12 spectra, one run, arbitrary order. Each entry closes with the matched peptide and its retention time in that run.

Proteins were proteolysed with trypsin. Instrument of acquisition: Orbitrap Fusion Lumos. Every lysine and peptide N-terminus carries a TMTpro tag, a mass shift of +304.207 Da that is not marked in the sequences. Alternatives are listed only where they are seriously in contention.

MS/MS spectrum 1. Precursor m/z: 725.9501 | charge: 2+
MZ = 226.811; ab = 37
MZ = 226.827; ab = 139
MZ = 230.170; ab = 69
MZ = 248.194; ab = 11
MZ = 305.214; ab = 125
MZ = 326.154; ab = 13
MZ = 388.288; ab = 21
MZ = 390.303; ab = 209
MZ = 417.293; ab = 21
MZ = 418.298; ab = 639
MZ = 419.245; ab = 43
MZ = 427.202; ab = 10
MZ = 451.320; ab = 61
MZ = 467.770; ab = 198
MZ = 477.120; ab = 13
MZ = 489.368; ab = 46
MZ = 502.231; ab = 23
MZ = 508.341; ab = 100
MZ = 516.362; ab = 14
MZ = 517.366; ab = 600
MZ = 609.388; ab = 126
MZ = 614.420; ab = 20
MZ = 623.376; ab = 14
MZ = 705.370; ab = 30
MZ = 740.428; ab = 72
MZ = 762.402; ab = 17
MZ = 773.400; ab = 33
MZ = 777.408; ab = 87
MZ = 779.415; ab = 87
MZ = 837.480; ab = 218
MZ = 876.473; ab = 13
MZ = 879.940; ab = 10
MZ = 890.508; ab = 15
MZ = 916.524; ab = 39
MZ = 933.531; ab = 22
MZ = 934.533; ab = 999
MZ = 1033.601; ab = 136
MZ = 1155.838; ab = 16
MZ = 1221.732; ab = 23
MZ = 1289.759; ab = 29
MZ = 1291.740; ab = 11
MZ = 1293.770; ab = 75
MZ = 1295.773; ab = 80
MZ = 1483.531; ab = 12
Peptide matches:
  IVPPMTGK, probability 0.99
Fragment assignments: y6 (934.533); b1 (418.298); b2 (517.366); y5 (837.480); a1 (390.303); y6++ (467.770); y7 (1033.601); y3 (609.388); whole tag (305.214); y2 (508.341); y4 (740.428); y1 (451.320); a2 (489.368); y5++ (419.245); y6-H2O (916.524); b3 (614.420); int. PPM (326.154); int. PPMT (427.202)
Elution time: 65.7 minutes

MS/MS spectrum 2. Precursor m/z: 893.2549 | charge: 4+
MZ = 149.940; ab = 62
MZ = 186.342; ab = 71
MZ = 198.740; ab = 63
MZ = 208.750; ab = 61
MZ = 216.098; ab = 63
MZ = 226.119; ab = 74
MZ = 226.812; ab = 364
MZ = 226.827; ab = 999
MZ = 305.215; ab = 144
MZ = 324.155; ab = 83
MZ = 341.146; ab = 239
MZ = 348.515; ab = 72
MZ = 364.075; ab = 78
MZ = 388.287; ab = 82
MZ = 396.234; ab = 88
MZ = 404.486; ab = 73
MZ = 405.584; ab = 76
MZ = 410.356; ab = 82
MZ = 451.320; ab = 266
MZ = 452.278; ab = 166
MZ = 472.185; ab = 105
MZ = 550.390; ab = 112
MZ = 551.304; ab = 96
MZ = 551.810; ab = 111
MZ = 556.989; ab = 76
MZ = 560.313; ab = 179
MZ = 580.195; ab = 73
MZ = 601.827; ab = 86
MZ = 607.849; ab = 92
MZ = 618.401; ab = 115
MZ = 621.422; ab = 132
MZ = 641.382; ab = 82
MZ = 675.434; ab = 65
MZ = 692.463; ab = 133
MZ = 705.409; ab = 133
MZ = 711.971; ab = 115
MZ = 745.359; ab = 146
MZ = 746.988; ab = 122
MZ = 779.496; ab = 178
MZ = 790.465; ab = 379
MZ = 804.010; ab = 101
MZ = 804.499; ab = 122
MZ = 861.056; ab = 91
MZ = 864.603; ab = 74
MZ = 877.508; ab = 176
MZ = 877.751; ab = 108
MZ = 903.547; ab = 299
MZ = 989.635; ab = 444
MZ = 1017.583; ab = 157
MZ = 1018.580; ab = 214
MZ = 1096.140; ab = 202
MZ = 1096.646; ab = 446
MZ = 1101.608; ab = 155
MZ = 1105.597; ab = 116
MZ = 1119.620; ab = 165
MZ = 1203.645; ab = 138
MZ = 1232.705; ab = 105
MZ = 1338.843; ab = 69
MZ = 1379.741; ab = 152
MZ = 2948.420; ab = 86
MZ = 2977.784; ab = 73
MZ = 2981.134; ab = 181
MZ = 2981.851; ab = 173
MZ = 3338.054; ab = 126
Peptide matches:
  LSLGDLDTLM[+15.9949]PQDMINAKPISAAVK, probability 0.98
Fragment assignments: y15++ isotope (1096.646); y7 (989.635); b5 (790.465); b6 (903.547); y1 (451.320); int. PQD (341.146); b7 (1018.580); y15++ (1096.140); y5 (779.496); b8 (1119.620); b8-H2O (1101.608); b10 (1379.741); whole tag (305.215); y4 (692.463); y3 (621.422); y9++ (746.988); y2 (550.390); int. PQDM (472.185); b9 (1232.705); y10++ (804.010); b4 (675.434)
Elution time: 87.7 minutes

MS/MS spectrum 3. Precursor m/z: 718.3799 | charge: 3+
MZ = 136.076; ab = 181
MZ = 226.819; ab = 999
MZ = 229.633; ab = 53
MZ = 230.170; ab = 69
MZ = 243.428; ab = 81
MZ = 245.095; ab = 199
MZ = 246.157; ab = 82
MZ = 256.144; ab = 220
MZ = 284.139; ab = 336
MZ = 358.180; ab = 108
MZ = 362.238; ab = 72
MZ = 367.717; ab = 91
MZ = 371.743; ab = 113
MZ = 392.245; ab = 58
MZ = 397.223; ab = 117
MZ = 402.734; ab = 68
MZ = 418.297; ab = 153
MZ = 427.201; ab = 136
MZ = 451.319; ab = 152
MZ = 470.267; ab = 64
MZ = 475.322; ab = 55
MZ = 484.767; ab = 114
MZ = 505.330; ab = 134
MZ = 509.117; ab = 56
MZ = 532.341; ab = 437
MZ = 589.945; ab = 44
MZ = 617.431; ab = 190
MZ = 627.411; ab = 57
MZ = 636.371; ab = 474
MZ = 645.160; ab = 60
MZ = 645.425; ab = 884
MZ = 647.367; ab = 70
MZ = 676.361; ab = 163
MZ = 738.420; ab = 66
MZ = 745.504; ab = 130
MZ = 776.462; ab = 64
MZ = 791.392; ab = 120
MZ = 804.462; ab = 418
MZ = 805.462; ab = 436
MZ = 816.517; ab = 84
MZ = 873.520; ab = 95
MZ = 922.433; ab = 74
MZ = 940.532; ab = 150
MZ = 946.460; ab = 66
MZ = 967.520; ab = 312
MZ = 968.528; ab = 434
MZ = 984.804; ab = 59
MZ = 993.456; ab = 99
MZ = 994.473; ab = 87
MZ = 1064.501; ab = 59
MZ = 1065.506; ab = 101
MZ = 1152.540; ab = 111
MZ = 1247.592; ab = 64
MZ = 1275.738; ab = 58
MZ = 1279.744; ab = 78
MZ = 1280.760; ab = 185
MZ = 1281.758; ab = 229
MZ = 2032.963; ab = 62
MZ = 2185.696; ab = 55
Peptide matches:
  LNIPM[+15.9949]LSAAMDTVTEAR, probability 0.98
Fragment assignments: b3 (645.425); b2 (532.341); a3 (617.431); y6 (676.361); b1 (418.297); y7 (791.392); int. IPM[+15.9949] (358.180); y9 (993.456); y2 (246.157); y8 (922.433); y12-NH3 (1247.592); y10 (1064.501); b3-H2O (627.411)
Elution time: 86.1 minutes

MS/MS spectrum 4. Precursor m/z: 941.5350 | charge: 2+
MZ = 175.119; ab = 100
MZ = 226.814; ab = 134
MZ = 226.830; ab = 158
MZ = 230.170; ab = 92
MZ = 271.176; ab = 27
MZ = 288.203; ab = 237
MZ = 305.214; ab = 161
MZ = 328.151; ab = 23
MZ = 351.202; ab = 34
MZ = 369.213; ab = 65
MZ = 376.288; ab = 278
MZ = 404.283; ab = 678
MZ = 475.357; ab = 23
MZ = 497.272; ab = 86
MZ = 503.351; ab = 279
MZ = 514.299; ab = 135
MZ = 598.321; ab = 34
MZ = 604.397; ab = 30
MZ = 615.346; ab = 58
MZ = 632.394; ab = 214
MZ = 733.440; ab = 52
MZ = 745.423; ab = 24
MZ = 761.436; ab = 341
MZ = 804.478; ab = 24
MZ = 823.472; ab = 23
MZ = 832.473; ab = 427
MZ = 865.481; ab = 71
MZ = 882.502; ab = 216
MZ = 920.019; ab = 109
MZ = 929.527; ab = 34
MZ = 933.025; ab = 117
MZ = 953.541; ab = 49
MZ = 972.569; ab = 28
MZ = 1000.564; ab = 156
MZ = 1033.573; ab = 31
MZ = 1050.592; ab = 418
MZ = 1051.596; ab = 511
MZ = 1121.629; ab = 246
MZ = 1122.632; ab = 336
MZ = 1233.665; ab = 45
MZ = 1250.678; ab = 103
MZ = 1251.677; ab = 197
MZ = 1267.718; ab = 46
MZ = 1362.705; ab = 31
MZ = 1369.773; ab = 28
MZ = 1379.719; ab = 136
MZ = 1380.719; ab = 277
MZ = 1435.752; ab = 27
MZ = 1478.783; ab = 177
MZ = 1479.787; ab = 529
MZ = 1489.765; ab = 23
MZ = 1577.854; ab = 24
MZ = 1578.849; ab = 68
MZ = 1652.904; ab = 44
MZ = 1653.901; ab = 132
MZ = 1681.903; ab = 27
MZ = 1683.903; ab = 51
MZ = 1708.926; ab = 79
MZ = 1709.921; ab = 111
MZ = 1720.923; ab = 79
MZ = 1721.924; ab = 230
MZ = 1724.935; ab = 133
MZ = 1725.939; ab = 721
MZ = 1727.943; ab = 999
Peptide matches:
  VVEEAPAPGITPELR, probability 0.99
Fragment assignments: b1 (404.283); y10 isotope (1051.596); b5 (832.473); y10 (1050.592); b4 (761.436); y11 isotope (1122.632); b2 (503.351); a1 (376.288); y11 (1121.629); y2 (288.203); y8 (882.502); b3 (632.394); y14 (1478.783); whole tag (305.214); b7 (1000.564); y13 (1379.719); y4 (514.299); precursor-NH3++ (933.025); y12 (1250.678); y1 (175.119); y4-NH3 (497.272); y8-NH3 (865.481); int. PGIT (369.213); y5 (615.346); a4 (733.440); y9 (953.541); b10 (1267.718); b6 (929.527); y5-NH3 (598.321); y10-NH3 (1033.573); a3 (604.397); a7 (972.569); y2-NH3 (271.176); a5 (804.478); a2 (475.357); int. TPE (328.151)
Elution time: 66.3 minutes

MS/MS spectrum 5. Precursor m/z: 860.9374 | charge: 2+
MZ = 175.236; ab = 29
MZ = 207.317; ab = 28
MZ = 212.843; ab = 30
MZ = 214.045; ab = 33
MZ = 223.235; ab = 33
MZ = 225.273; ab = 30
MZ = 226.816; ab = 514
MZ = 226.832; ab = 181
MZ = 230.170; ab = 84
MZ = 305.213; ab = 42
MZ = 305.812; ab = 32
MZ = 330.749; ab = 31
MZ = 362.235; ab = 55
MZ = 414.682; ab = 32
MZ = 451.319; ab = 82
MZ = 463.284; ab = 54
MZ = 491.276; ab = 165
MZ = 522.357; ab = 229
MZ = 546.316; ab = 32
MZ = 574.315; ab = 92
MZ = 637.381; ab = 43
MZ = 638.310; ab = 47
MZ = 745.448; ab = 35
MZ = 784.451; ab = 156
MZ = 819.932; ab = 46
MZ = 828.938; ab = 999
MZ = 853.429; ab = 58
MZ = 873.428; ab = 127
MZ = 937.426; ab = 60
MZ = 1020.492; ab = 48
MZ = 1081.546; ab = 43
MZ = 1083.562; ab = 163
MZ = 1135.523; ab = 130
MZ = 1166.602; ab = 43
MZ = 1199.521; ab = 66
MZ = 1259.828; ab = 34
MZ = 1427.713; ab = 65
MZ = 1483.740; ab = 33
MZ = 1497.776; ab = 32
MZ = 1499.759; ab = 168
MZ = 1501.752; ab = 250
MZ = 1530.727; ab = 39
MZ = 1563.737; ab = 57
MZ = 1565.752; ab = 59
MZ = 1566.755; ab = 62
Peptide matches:
  GEM[+15.9949]PSDFDAK, probability 0.99
Fragment assignments: precursor-CH4SO++ (828.938); y2 (522.357); b2 (491.276); y7 (1083.562); y4 (784.451); b8-CH4SO (1135.523); b6-CH4SO (873.428); b3-CH4SO (574.315); y1 (451.319); b8 (1199.521); b6 (937.426); b1 (362.235); a2 (463.284); b7-CH4SO (1020.492); b3 (638.310); y8-CH4SO (1166.602); y3 (637.381); whole tag (305.213)
Elution time: 49.3 minutes

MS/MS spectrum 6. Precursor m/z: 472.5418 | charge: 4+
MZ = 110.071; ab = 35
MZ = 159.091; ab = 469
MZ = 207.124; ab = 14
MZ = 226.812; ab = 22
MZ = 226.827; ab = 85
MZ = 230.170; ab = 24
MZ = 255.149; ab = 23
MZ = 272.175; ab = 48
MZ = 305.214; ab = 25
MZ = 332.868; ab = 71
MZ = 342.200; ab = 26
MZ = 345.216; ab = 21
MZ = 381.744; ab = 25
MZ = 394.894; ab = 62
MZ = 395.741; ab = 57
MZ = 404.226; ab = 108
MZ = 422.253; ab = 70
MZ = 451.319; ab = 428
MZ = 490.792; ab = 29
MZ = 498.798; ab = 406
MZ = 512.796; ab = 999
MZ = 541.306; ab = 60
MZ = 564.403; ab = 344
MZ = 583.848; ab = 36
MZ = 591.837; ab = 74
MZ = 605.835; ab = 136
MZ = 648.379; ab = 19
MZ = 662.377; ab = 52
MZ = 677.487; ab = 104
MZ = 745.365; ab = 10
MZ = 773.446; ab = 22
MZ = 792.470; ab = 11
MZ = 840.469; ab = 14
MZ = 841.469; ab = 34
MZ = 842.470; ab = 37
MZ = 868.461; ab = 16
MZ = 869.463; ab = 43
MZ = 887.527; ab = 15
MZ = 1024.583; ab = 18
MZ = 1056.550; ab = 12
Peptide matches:
  IDRTPHWLIK, probability 0.99
Fragment assignments: b6++ (512.796); imm W (159.091); y1 (451.319); y2 (564.403); b7++ (605.835); b7+++ (404.226); y3 (677.487); b4++ (395.741); b8++ (662.377); imm H (110.071); b6+++ (342.200); whole tag (305.214); b4-NH3 (773.446); b3++ (345.216); b6 (1024.583); b5 (887.527)
Elution time: 66.0 minutes

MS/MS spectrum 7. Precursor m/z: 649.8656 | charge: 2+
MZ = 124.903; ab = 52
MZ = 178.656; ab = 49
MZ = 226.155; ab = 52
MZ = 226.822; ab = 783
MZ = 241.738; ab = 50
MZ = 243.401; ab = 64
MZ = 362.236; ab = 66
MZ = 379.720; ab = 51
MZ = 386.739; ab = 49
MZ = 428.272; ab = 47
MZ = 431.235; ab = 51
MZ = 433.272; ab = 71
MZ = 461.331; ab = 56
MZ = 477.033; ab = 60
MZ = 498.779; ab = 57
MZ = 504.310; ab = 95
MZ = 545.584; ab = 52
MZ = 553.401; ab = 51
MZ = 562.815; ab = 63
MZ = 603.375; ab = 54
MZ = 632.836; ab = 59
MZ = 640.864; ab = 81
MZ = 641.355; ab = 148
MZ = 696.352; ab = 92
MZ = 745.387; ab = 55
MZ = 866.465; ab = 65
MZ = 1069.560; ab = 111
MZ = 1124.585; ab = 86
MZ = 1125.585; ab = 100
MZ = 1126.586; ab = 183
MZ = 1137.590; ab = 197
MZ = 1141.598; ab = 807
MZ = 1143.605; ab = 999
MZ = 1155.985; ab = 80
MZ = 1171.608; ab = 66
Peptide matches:
  GAAVGHAQQR, probability 0.99
Fragment assignments: precursor-NH3++ (641.355); b3 (504.310); y6 (696.352); precursor-H2O++ (640.864); b2 (433.272); b1 (362.236); y8 (866.465); b9++ (562.815); b8++ (498.779); b4 (603.375); y3 (431.235)
Elution time: 20.5 minutes

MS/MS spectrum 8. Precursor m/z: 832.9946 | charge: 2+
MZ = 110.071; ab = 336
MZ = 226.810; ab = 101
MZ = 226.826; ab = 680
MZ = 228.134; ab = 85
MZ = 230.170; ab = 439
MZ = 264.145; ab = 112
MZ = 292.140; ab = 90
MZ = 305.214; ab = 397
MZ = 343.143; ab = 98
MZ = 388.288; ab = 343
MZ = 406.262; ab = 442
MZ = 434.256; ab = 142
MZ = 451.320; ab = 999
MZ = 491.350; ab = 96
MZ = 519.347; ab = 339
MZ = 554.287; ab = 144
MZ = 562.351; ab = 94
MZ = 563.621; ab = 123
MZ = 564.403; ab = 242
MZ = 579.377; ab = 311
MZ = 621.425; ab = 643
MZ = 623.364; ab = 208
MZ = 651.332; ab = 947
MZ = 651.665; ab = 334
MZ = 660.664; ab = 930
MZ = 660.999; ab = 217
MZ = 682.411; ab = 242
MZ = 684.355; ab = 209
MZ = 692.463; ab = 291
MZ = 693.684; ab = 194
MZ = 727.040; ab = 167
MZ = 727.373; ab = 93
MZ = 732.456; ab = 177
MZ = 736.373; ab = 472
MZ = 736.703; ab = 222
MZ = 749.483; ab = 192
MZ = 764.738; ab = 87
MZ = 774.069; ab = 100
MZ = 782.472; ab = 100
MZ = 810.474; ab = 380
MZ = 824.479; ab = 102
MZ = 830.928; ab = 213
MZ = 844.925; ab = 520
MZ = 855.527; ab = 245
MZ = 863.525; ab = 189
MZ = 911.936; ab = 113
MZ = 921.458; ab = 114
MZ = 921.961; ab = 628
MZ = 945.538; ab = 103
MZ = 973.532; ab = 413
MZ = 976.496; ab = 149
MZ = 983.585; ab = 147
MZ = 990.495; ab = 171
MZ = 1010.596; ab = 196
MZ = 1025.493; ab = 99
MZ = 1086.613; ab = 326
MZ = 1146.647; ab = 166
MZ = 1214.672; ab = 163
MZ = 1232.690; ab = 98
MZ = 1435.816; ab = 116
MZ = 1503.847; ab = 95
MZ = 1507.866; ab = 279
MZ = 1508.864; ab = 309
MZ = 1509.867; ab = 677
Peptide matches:
  TIYQYLQK, probability 0.99
Fragment assignments: y1 (451.320); b1 (406.262); b5 (973.532); whole tag (305.214); b4 (810.474); b2 (519.347); b6 (1086.613); y2 (579.377); y3 (692.463); y4 (855.527); b3 (682.411); y6 (1146.647); b7 (1214.672); y5 (983.585); a5 (945.538); precursor-NH3++ (824.479); a4 (782.472); a2 (491.350); y2-NH3 (562.351)
Elution time: 74.2 minutes

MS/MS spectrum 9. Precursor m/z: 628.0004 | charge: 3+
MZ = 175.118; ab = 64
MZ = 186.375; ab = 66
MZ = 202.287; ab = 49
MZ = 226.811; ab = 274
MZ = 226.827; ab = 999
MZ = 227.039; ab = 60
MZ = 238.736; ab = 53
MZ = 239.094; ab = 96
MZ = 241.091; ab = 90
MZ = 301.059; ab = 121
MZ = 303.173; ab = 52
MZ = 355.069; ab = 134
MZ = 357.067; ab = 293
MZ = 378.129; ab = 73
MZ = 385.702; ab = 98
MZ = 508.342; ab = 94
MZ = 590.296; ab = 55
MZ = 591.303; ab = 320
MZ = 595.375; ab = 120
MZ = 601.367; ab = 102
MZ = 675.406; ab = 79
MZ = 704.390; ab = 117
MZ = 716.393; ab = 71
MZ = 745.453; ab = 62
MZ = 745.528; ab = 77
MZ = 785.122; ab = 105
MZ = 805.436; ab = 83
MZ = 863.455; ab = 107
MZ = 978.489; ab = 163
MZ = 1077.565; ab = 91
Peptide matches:
  DGNITVDFDDVVIR, probability 0.99
Fragment assignments: b3 (591.303); y8 (978.489); b4 (704.390); y7 (863.455); y5 (601.367); y9 (1077.565); b5 (805.436); int. DFD (378.129); y6 (716.393); y1 (175.118)
Elution time: 81.1 minutes

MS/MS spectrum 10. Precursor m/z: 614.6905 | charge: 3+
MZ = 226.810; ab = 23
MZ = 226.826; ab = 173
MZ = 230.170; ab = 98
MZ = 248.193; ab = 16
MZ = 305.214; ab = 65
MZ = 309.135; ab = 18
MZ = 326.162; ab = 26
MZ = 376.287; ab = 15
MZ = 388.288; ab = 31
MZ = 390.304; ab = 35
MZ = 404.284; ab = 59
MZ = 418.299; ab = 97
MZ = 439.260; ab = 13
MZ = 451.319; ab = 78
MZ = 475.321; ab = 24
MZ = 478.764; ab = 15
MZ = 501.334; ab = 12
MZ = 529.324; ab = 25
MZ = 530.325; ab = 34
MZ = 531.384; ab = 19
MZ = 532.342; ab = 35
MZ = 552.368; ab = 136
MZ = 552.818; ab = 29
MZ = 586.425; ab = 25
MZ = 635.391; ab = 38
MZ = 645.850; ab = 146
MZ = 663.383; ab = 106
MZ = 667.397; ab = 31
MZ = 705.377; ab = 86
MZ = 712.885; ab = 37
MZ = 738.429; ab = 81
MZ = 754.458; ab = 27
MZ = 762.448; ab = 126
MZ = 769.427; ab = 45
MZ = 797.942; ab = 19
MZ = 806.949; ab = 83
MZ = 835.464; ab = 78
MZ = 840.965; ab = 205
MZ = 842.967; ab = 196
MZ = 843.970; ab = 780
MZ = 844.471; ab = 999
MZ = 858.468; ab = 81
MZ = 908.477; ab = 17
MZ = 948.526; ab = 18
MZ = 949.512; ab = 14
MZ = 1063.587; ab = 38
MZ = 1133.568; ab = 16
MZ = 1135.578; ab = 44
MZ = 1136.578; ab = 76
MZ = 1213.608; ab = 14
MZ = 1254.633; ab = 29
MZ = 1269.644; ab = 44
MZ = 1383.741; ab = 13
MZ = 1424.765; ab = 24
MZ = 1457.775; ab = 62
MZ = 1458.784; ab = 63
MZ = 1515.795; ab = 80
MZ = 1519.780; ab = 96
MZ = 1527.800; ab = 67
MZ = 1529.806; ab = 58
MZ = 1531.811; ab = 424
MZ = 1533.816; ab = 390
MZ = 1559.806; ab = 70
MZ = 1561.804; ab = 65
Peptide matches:
  LGGMVWRADTK, probability 0.99
Fragment assignments: b9++ (645.850); y2 (552.368); b5 (762.448); b4 (663.383); b1 (418.299); y4 (738.429); y1 (451.319); whole tag (305.214); y6-NH3 (1063.587); a4 (635.391); y10++ (712.885); b3 (532.342); a1 (390.304); y3 (667.397); b7++ (552.818); y10 (1424.765); b2 (475.321); b6 (948.526); y5-NH3++ (439.260)
Elution time: 67.4 minutes

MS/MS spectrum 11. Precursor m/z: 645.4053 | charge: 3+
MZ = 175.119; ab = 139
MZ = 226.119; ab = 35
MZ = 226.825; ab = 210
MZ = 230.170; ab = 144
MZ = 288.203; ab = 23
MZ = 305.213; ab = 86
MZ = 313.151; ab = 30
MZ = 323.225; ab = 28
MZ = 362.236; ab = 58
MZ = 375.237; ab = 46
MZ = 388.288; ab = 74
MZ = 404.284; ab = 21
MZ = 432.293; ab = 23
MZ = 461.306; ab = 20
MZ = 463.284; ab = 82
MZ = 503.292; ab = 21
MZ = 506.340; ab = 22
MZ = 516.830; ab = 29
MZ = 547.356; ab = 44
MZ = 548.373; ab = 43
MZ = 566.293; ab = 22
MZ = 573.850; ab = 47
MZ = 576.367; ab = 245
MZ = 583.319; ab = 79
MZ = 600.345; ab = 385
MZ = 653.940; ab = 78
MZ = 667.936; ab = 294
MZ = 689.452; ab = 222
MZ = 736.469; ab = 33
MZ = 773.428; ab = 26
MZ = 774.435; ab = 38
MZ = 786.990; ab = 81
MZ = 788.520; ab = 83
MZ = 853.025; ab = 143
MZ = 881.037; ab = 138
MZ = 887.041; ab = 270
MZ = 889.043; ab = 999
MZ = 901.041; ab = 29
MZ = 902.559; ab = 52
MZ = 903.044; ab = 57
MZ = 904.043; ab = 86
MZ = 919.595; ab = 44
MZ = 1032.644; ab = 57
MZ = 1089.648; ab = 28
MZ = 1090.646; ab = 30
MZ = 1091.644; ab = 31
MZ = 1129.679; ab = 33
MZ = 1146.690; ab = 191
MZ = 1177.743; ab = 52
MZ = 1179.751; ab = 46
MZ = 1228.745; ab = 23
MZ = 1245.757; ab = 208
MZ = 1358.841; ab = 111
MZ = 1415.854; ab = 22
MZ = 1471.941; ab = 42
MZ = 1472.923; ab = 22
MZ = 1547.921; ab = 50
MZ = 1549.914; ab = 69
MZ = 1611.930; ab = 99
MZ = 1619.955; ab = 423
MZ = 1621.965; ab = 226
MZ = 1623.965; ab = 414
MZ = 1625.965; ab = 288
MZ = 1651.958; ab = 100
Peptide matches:
  GTLIVNKPQSLR, probability 0.99
Fragment assignments: y5 (600.345); b7++ (667.936); b3 (576.367); b4 (689.452); y8 (1245.757); y7 (1146.690); y1 (175.119); y9 (1358.841); whole tag (305.213); b5 (788.520); b2 (463.284); y11++ (786.990); y5-NH3 (583.319); b1 (362.236); y6 (1032.644); b6 (902.559); y7++ (573.850); y3 (375.237); a3 (548.373); y10 (1471.941); y10++ (736.469); int. PQS (313.151); y6++ (516.830); y2 (288.203); y4 (503.292)
Elution time: 58.8 minutes

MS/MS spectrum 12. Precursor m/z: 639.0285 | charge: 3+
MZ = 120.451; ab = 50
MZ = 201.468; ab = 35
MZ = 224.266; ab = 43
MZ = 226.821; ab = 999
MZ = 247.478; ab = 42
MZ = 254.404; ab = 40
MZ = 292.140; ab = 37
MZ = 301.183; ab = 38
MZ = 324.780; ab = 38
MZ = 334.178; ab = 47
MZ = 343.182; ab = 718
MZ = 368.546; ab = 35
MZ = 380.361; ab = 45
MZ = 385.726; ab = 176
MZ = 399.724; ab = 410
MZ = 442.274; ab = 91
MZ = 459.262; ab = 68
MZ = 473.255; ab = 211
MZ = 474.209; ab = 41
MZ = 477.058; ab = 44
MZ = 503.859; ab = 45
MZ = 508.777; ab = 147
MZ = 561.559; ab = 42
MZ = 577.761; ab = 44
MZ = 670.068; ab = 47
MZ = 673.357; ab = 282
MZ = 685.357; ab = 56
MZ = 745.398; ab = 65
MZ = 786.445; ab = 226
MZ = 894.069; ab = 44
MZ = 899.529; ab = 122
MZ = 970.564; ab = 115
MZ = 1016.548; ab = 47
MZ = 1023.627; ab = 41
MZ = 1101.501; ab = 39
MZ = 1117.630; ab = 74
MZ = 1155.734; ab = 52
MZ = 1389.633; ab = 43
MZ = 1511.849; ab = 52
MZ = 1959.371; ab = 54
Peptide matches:
  HQDLFAILGQLAER, probability 0.99
Fragment assignments: b3++ (343.182); b4++ (399.724); y6 (673.357); y7 (786.445); b5++ (473.255); b6++ (508.777); y8 (899.529); y9 (970.564); b1 (442.274); y10 (1117.630); b3 (685.357); b3-H2O++ (334.178); b6 (1016.548)
Elution time: 88.5 minutes